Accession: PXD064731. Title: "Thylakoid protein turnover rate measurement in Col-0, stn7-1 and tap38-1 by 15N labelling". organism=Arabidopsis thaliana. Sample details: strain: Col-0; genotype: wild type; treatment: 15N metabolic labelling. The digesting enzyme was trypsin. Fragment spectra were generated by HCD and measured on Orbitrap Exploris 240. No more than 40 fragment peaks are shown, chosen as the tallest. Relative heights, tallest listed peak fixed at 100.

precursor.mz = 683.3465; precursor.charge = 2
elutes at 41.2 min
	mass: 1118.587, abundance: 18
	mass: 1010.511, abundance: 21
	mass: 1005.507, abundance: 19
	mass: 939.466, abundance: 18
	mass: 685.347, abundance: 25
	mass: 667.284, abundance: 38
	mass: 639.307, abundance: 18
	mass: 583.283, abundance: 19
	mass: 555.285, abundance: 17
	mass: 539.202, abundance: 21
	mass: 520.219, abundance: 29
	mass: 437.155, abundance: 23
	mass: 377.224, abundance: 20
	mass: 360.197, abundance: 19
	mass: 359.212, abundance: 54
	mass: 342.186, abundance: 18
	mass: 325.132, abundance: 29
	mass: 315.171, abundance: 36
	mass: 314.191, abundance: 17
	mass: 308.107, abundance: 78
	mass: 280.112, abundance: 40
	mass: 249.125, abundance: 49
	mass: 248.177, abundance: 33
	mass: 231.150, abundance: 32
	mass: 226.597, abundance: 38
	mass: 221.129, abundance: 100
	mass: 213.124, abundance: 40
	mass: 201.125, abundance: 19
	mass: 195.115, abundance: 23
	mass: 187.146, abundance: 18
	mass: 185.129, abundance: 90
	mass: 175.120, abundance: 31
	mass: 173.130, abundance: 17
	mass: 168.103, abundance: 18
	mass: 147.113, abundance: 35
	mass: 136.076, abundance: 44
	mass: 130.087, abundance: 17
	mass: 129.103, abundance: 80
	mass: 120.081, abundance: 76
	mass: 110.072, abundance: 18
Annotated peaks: y1 (147.113), b2 (249.125), y1-H2O (129.103), y1-NH3 (130.087), a2 (221.129), F immonium (120.081)
Sequences that fit: {"TFLNSEVNQWK": "60%"}